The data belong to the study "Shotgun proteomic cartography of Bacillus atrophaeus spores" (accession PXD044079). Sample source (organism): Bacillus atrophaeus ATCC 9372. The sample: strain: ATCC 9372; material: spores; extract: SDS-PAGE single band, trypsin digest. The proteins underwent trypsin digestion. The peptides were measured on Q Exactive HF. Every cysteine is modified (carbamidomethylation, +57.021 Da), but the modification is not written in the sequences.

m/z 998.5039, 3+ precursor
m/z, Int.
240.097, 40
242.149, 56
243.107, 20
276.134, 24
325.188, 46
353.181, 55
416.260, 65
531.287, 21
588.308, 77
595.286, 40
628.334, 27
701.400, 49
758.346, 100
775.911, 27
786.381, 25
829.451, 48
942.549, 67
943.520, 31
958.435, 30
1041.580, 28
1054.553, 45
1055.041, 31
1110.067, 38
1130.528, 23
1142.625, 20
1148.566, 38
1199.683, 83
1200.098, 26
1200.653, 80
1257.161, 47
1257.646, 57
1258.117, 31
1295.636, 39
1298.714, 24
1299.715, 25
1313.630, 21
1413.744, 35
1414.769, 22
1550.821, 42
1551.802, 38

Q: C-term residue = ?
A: Arginine (R).

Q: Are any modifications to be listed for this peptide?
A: Yes, namely cyclisation to pyroglutamate on the N-terminus.

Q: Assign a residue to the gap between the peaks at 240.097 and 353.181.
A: Peak-to-peak difference 113.084; matches leucine or isoleucine (L/I), residue mass 113.084.

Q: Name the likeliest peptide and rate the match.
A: (pyro)-QQIQNYQSEIEVHDVGTVIQIGDGIAR
Probability correct: 0.99

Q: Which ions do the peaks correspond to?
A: 416.26 is y4 | 531.29 is y5 | 588.31 is y6 | 701.40 is y7 | 829.45 is y8 | 942.55 is y9 | 1199.68 is y12 | 1413.74 is y14 | 1550.82 is y15 | 775.91 is y15^2+ | 1054.55 is y20^2+ | 1200.10 is y22^2+ | 240.10 is b2 | 353.18 is b3 | 595.29 is b5 | 758.35 is b6 | 1110.07 is y21-NH3^2+ | 325.19 is a3 | 242.15 is int QI | 243.11 is int QN

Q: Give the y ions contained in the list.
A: y4, y5, y6, y7, y8, y9, y12, y14, y15, y20 and y22.

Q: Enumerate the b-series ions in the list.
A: b2, b3, b5 and b6.